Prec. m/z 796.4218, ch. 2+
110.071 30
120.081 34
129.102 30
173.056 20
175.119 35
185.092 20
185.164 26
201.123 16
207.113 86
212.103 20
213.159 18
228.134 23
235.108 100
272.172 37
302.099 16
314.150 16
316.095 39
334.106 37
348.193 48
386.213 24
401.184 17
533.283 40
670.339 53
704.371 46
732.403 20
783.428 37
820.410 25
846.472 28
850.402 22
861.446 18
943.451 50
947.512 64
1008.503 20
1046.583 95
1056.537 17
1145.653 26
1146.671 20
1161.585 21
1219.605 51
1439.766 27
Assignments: y1+ 175.119; b3-H2O+ 316.095; b3+ 334.106; y8+ 846.472; y9+ 947.512; y10+ 1046.583; y11+ 1145.653
Leading candidate: EGM[Oxidation]LVVTGVDLLSSR
Match confidence: 90%
Alternative assignments: none
Modified residues: oxidation on M3
Formula: C67H118N18O24S
Error: +0.2 ppm
Share of listed intensity explained: 24%
Cleavages seen: 6 of 14
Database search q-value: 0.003
Protein: Protein-glutamine gamma-glutamyltransferase K (TGM1, F1MBB7)
Protein's organism: Bos taurus

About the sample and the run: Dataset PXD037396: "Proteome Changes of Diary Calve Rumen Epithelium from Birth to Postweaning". The biological source of the sample is Bos taurus. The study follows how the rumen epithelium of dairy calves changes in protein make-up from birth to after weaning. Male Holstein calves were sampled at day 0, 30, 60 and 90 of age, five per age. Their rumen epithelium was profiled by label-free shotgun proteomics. Experimental condition: strain: Holstein; material: rumen epithelium. Protease for the digest: trypsin. MS instrument: Q Exactive HF | fragmentation: HCD.